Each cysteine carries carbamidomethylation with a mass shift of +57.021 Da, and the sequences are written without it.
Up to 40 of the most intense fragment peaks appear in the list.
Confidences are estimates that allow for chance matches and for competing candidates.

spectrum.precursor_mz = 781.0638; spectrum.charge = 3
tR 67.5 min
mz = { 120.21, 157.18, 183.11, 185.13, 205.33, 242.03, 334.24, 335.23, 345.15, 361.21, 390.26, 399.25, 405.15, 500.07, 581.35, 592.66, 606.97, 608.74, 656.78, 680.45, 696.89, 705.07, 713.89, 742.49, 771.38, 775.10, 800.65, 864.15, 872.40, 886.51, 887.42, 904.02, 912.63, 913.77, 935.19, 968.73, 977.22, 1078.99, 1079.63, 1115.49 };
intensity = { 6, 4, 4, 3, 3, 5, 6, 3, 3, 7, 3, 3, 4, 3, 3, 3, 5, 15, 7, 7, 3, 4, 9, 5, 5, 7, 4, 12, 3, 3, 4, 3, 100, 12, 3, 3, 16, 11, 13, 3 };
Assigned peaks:
y3 361.21
y7 742.49
y11(2+) 592.66
y12(2+) 656.78
y16(2+) 864.15
y17(2+) 912.63
y17(3+) 608.74
y18(2+) 977.22
y20(2+) 1078.99
b2 185.13
b3 242.03
b15(2+) 800.65
y13(2+) or y20-H2O(3+) 713.89
imm F 120.21
Putative peptide: LAGFEPGEDIEIQVTGARPGER 0.99
PTMs: none
Elemental formula: C101H161N29O35
Monoisotopic mass: 2340.1710 Da
Mass error: -0.6 ppm
Backbone bonds with an ion: 9 of 21
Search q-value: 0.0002
Source protein: Polysaccharide biosynthesis protein (KEC54_11645, A0A2N9AT10)
Position in protein: 545-566
Organism: Methylorubrum extorquens
Neutral mass: 2340.170 Da

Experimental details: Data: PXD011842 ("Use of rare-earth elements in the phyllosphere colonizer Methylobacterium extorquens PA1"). The sample analysed here came from Methylorubrum extorquens PA1. Conditions of this sample: strain: PA1; material: bacterial cells. The digestion used trypsin. MS2 spectra: HCD, acquired on Orbitrap Fusion. Fragments were measured at unit resolution, so match them within 0.5 m/z.